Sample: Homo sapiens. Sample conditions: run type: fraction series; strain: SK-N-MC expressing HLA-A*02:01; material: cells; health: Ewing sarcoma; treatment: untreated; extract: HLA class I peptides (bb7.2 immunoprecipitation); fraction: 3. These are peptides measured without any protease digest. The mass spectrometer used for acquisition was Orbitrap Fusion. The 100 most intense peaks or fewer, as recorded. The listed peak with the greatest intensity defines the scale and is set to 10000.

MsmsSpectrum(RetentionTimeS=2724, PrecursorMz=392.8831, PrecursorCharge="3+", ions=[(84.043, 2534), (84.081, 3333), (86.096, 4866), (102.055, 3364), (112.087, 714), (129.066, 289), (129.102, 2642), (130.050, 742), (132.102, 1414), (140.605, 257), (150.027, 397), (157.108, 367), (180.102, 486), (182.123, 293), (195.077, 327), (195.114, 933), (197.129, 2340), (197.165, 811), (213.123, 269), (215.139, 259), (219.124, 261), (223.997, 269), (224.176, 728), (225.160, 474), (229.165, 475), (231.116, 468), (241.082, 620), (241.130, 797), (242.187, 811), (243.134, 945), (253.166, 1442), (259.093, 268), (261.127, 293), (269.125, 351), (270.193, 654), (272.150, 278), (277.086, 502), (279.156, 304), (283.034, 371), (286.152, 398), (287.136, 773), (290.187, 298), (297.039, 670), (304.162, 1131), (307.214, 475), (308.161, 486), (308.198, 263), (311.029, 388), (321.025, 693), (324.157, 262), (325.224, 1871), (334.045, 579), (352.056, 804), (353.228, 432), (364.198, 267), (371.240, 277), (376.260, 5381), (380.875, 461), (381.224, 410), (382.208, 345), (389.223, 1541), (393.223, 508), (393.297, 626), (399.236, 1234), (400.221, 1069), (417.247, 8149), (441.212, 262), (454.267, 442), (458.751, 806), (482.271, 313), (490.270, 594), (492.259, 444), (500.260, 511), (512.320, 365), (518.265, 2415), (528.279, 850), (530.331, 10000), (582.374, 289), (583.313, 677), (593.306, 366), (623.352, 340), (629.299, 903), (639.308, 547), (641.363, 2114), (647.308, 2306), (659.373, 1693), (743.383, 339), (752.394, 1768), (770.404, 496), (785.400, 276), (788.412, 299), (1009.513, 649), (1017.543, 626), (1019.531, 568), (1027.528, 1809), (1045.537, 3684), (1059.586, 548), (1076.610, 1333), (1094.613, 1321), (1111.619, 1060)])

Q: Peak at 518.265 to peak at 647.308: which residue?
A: Here the gap is 129.043, a match for glutamate (E) with its residue mass of 129.043.

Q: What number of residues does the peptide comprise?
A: Residue count: 9.

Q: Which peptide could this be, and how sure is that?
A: KLM[Oxidation]EEIREL, 0.99

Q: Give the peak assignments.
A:
| m/z | ion |
|---|---|
| 132.102 | y1 |
| 417.247 | y3 |
| 530.331 | y4 |
| 659.373 | y5 |
| 788.412 | y6 |
| 242.187 | b2 |
| 389.223 | b3 |
| 195.114 | b3++ |
| 518.265 | b4 |
| 647.308 | b5 |
| 324.157 | b5++ |
| 458.751 | b7++ |
| 1045.537 | b8 |
| 243.134 | y2-H2O |
| 399.236 | y3-H2O |
| 400.221 | y3-NH3 |
| 512.320 | y4-H2O |
| 641.363 | y5-H2O |
| 770.404 | y6-H2O |
| 224.176 | b2-H2O |
| 225.160 | b2-NH3 |
| 325.224 | b3-CH4SO |
| 454.267 | b4-CH4SO |
| 583.313 | b5-CH4SO |
| 629.299 | b5-H2O |
| 1027.528 | b8-H2O |
| 490.270 | a4 |
| 1017.543 | a8 |
| 241.082 | internal-EE-H2O |
| 259.093 | internal-EE |
| 261.127 | internal-LM[Oxidation] |
| 270.193 | internal-IR |
| 277.086 | internal-M[Oxidation]E |
| 286.152 | internal-RE |
| 528.279 | internal-EEIR |
| 84.043 | immonium E-H2O |
| 84.081 | immonium K-NH3 |
| 86.096 | immonium L/I |
| 102.055 | immonium E |
| 112.087 | immonium R-NH3 |

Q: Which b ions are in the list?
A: b2, b3, b4, b5, b7 and b8.

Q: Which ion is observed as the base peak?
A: That's y4 at m/z 530.331, in other words the last 4 residues (IREL), charge 1+.